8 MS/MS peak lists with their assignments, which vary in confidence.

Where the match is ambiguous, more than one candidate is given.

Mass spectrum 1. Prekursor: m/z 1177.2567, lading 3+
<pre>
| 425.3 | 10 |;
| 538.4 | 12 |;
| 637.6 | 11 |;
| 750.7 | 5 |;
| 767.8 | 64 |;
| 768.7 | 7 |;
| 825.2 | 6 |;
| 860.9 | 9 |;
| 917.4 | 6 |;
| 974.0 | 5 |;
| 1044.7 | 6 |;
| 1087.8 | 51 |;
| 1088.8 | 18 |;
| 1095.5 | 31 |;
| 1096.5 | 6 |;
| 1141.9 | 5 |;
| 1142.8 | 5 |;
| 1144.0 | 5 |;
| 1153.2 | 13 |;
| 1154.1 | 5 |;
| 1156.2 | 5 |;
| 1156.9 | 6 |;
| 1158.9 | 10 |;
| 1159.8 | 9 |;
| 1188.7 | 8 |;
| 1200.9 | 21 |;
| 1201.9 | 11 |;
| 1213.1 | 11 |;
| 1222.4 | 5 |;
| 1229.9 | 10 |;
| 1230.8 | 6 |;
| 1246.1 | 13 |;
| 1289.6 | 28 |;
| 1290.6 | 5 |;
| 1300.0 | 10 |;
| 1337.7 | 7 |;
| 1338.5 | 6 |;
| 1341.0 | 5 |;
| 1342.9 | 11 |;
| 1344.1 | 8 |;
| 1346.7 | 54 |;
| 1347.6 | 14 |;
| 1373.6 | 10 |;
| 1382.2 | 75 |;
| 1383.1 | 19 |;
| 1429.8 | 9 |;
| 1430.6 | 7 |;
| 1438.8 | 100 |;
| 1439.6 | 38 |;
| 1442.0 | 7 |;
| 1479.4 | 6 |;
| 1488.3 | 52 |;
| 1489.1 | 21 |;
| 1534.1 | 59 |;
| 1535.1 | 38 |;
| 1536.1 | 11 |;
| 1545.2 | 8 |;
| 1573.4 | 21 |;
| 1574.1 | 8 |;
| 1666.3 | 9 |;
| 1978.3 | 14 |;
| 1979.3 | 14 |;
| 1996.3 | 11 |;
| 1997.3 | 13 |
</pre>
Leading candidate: QAGGAGLVLANSDADGGELIADPHVLPATN(deam)VDAQSGK, 0.35 / QAGGAGLVLANSDADGGELIADPHVLPATNVDAQ(deam)SGK, 0.20
Ions assigned (top candidate): {"y22^2+": 1095.5, "y23^2+": 1153.2, "y24^2+": 1188.7, "y25^2+": 1246.1, "y27^2+": 1346.7, "y28^2+": 1382.2, "y29^2+": 1438.8, "y30^2+": 1488.3, "y31^2+": 1545.2, "y32^2+": 1573.4, "b9": 767.8, "b15": 1341.0, "b22": 1996.3, "y28-H2O^2+": 1373.6, "y30-H2O^2+": 1479.4, "b6-NH3": 425.3, "b7-NH3": 538.4, "b8-NH3": 637.6, "b9-NH3": 750.7, "b22-H2O": 1978.3, "b26-H2O^2+": 1213.1, "b9 13C": 768.7, "b22-H2O 13C": 1979.3, "b22 13C": 1997.3}

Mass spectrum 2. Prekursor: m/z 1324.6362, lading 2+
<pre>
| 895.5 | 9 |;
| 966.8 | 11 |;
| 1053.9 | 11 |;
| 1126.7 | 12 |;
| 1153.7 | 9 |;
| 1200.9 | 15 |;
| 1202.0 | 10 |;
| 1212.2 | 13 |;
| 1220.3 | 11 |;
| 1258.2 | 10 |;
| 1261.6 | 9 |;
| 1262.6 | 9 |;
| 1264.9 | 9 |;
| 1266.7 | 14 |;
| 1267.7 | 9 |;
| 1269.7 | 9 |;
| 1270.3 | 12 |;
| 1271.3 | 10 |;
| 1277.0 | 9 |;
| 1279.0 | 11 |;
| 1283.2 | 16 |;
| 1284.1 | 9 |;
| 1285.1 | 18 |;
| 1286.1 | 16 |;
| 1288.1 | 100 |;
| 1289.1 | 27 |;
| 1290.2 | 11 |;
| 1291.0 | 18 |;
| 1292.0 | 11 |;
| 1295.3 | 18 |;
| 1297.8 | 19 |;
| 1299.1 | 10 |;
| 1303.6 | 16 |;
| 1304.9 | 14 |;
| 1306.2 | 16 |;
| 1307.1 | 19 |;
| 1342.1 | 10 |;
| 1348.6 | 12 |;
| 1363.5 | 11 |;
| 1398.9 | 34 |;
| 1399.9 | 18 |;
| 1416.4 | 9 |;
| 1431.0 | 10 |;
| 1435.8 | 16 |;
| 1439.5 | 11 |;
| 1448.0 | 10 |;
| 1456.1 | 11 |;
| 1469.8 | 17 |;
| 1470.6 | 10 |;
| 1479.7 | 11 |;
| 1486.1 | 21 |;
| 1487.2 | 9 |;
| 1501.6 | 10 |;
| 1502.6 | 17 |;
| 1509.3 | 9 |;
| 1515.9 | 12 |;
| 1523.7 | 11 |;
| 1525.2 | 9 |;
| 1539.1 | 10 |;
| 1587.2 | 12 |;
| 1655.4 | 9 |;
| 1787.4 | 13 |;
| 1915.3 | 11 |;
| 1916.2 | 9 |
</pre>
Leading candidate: ASM(ox)QSLVQEATGIDFSAFGSDLSAAK selected as M+1, 0.65
Ions assigned: {"y10": 966.8, "y11": 1053.9, "y12": 1200.9, "y15": 1486.1, "y16": 1587.2, "y19": 1915.3, "b14": 1448.0, "y13-H2O": 1297.8, "y12 13C": 1202.0, "y15 13C": 1487.2, "y19 13C": 1916.2}

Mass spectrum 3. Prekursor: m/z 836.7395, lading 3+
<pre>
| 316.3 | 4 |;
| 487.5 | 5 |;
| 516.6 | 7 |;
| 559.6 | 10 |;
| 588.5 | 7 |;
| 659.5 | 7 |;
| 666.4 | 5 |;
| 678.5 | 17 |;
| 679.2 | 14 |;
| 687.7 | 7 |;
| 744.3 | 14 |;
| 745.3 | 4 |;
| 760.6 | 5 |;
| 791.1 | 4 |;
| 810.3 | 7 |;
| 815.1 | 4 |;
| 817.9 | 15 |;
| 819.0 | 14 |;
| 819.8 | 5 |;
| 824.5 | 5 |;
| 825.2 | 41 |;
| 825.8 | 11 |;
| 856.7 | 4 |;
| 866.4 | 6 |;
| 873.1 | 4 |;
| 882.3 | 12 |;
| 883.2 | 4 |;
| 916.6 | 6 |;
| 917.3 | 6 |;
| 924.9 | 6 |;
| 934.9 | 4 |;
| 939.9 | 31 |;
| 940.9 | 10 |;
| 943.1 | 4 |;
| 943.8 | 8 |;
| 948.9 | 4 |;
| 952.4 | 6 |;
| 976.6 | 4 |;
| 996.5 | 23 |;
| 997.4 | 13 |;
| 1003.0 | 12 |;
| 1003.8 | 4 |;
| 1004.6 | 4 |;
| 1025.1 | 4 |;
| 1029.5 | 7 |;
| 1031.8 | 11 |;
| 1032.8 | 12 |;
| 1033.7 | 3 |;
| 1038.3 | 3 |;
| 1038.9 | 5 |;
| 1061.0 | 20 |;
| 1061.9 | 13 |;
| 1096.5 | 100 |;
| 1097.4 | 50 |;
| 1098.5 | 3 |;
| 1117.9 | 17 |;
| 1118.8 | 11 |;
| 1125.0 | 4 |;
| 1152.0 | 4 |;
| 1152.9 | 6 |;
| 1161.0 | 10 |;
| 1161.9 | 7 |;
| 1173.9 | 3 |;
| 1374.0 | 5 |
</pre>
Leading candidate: WEAELDEFGVEGIPHFAFLDGK selected as M+2, 0.80
Ions assigned: {"y9": 1031.8, "y15^2+": 817.9, "y16^2+": 882.3, "y17^2+": 939.9, "y18^2+": 996.5, "y20^2+": 1096.5, "y21^2+": 1161.0, "b2": 316.3, "b6": 744.3, "b18^2+": 1038.3, "b6 13C": 745.3}

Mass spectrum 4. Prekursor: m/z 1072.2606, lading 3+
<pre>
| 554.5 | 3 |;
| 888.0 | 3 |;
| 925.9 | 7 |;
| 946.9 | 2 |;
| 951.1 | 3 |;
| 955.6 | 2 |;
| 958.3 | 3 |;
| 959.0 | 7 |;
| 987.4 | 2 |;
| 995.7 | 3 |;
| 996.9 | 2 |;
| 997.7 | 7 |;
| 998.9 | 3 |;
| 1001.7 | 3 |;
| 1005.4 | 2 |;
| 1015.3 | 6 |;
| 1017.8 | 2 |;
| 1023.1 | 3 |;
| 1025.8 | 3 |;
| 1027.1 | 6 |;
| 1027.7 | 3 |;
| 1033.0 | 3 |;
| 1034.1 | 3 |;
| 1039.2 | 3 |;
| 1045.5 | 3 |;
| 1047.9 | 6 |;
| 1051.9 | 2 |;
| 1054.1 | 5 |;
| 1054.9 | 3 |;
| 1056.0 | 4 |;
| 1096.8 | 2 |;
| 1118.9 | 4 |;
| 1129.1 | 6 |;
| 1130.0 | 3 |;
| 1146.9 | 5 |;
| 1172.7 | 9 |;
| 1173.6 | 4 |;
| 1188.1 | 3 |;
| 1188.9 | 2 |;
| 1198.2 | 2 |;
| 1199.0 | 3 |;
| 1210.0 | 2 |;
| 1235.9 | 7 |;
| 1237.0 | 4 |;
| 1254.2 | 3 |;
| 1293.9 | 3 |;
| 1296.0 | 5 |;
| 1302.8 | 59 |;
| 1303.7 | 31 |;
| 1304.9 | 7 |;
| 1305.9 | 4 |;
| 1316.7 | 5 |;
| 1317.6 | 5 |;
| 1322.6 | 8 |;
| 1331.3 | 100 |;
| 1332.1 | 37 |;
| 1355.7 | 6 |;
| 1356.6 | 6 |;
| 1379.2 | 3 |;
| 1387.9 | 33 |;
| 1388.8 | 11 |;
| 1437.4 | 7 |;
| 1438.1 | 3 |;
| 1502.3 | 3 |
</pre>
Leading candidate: VLEVLGPYSIDN(deam)GGPLLLKPIYFQGLQNR, 0.75
Ions assigned: {"y18^2+": 1015.3, "y21^2+": 1172.7, "y22^2+": 1254.2, "y23^2+": 1302.8, "y24^2+": 1331.3, "y25^2+": 1387.9, "y26^2+": 1437.4}

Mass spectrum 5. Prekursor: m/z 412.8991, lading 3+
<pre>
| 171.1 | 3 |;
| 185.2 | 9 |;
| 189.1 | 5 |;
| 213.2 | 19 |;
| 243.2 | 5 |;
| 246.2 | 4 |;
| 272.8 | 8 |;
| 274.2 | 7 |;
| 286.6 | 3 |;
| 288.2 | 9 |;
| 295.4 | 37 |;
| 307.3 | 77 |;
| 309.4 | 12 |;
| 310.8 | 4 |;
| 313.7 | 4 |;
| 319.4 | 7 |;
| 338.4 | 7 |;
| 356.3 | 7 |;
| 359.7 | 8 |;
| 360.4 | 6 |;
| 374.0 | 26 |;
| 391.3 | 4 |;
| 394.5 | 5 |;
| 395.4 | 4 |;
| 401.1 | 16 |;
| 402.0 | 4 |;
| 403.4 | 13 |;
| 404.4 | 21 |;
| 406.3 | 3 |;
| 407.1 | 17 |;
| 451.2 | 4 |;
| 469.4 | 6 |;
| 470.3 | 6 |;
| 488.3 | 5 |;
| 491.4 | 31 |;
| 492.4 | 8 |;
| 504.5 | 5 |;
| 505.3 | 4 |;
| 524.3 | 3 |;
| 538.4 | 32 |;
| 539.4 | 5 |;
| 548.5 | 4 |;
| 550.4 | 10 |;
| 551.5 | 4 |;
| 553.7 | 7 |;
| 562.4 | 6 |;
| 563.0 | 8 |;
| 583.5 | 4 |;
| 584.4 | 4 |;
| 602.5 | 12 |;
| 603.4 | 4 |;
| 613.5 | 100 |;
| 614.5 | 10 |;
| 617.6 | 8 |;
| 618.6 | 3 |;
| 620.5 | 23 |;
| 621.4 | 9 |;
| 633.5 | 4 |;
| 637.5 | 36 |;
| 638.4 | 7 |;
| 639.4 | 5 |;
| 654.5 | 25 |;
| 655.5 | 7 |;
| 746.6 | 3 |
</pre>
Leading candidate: LKDFLESGTVK, 0.98
Share of listed intensity explained: 22%; Bond coverage: 3 of 10; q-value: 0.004
Ions assigned: {"y4": 404.4, "y5": 491.4, "y6": 620.5, "y6^2+": 310.8, "b5": 617.6, "b5^2+": 309.4, "b6": 746.6, "b6^2+": 374.0, "p-H2O^3+": 407.1, "y5 13C": 492.4, "b5 13C": 618.6, "y6 13C": 621.4}

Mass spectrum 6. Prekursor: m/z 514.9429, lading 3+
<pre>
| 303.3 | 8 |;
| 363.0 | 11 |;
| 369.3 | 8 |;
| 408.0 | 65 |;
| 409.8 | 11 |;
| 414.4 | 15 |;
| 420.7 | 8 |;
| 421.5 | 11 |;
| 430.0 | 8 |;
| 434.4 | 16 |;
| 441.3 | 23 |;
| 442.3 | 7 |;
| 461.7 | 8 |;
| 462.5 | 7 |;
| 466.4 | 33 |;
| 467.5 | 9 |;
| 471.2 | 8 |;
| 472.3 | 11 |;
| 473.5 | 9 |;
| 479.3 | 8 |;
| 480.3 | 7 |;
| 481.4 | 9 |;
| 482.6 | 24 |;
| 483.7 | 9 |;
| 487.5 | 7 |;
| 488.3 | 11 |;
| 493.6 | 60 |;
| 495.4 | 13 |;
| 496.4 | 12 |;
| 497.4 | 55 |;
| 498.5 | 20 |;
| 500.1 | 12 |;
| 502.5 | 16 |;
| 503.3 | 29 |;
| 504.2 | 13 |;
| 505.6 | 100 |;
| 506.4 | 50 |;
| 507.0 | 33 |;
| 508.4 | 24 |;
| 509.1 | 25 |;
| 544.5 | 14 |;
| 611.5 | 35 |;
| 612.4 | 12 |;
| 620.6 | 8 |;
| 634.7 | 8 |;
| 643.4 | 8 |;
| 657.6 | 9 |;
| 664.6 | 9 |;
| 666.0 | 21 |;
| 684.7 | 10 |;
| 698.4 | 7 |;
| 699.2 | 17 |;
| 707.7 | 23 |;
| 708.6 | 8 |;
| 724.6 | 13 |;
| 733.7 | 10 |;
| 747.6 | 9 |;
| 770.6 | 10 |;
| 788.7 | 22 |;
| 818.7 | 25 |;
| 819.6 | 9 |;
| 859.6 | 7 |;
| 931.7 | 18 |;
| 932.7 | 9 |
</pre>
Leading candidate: KQM(ox)ETLALVAHER selected as M+1, 0.98
Share of listed intensity explained: 29%; Bond coverage: 7 of 12; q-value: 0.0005
Ions assigned: {"y3": 441.3, "y5": 611.5, "y6": 724.6, "y6^2+": 363.0, "y9^2+": 505.6, "y11^2+": 643.4, "y12^2+": 707.7, "b7^2+": 409.8, "b8^2+": 466.4, "b12^2+": 684.7, "y4-NH3": 495.4, "b9-H2O^2+": 507.0, "y3 13C": 442.3, "y5 13C": 612.4}

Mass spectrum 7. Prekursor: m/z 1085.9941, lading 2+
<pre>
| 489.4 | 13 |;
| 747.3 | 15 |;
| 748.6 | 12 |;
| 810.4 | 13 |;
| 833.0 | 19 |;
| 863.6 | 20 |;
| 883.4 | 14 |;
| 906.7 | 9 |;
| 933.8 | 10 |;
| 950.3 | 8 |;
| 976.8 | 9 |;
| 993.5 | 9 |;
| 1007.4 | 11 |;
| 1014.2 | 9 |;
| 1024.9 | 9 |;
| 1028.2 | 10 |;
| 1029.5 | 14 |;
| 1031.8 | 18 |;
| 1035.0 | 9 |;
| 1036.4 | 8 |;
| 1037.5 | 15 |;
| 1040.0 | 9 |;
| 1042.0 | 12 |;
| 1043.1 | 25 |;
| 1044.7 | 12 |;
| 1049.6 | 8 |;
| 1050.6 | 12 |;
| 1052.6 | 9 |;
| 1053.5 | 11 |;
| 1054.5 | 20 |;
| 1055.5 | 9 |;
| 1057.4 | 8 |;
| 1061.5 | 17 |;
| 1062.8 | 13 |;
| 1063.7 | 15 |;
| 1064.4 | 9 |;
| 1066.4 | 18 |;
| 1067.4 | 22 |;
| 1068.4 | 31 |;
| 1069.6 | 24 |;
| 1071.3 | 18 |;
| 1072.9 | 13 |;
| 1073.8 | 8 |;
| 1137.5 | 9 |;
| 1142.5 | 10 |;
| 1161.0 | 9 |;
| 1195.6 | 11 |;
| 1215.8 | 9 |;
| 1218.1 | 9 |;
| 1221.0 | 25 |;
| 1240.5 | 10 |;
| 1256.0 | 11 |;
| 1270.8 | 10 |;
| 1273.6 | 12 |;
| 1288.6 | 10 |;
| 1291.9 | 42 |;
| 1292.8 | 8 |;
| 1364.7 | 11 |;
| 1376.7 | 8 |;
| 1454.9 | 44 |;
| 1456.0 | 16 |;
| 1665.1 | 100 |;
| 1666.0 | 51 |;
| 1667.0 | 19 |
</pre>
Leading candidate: SNASFPIYAEDIDAGDSPSSK, 0.99
Share of listed intensity explained: 39%; Bond coverage: 8 of 20; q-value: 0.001
Ions assigned: {"y8": 748.6, "y10": 976.8, "y12": 1221.0, "y13": 1291.9, "y14": 1454.9, "y16": 1665.1, "y17^2+": 906.7, "y18^2+": 950.3, "b5-H2O": 489.4, "b9-H2O": 933.8, "b10-H2O": 1062.8, "b10-NH3": 1063.7, "y9 or b8-NH3": 863.6, "y13 13C": 1292.8, "y14 13C": 1456.0, "y16 13C": 1666.0}

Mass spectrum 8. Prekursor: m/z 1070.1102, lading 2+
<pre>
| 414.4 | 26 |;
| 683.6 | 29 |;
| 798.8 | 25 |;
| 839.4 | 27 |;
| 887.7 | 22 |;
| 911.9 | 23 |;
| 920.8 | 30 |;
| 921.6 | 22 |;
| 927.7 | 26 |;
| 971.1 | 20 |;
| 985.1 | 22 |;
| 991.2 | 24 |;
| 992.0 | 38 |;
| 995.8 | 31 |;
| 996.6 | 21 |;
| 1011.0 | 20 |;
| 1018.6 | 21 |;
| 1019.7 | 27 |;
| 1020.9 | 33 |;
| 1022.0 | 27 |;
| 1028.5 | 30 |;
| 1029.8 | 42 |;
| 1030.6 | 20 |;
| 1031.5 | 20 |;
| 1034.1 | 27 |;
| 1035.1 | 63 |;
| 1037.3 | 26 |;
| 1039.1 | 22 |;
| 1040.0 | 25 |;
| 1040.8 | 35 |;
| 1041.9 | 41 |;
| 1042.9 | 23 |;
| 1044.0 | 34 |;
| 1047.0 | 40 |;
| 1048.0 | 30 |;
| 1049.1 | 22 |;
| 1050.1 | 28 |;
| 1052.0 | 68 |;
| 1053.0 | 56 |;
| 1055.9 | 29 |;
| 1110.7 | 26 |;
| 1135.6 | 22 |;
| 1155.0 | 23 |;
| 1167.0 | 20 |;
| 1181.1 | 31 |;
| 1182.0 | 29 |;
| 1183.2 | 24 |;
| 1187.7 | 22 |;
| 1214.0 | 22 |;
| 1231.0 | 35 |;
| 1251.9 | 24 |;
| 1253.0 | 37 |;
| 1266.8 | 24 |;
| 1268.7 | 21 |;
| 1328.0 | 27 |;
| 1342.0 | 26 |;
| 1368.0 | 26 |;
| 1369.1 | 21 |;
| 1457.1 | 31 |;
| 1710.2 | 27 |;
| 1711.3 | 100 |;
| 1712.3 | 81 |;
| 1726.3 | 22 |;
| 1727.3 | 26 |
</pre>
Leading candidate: TAAGKPFVDVLLEN(deam)GVLPGIK, 0.95
Share of listed intensity explained: 26%; Bond coverage: 9 of 20; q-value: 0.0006
Ions assigned: {"y4": 414.4, "y7": 683.6, "y8": 798.8, "y9": 927.7, "y10": 1040.8, "y12": 1253.0, "y13": 1368.0, "y16": 1711.3, "y20^2+": 1019.7, "b9": 887.7, "b13": 1342.0, "b14": 1457.1, "y13 13C": 1369.1, "y16 13C": 1712.3}

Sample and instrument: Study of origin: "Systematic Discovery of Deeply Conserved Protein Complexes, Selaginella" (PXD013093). The material is from Selaginella moellendorffii. Digested with trypsin. The spectra were recorded on Orbitrap Fusion Lumos. The fragment scans are low resolution (about ±0.5 m/z).